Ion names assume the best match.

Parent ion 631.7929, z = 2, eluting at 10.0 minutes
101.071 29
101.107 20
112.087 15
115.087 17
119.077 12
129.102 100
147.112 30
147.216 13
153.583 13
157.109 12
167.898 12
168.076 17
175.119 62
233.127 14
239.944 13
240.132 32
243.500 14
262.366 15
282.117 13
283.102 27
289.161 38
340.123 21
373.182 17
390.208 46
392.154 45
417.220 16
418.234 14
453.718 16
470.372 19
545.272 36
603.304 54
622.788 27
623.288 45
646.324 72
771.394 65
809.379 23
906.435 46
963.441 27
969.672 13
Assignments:
175.119: y(1) +R
289.161: y(3) +GG
417.220: y(4) +Q
545.272: y(5) +Q
646.324: y(6) +T
809.379: y(7) +Y
906.435: y(8) +P
453.718: y(8)++
963.441: y(9) +G
157.109: y(1)-H2O
168.076: b(2)-H2O
282.117: b(3)-H2O
283.102: b(3)-NH3
340.123: b(4)-NH3
101.071: a(1)
622.788: precursor-H2O++
623.288: precursor-NH3++
112.087: immonium R-NH3
Rank 1: QGNGPYTQQGGR 99%
Calculated monoisotopic mass: 1261.5800 Da
Mass error: -6.9 ppm
From protein: SnoaL-like domain-containing protein (NITMOv2_1450, A0A0K2GBB4)
Residues: 208-219
Taxon: Nitrospira moscoviensis
Precursor neutral mass: 1261.571 Da
Stretches of unproven order: Q1-N3

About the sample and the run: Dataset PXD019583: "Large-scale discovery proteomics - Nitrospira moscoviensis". Taxon: Nitrospira moscoviensis. The digest was prepared with trypsin. Acquisition instrument: Q Exactive.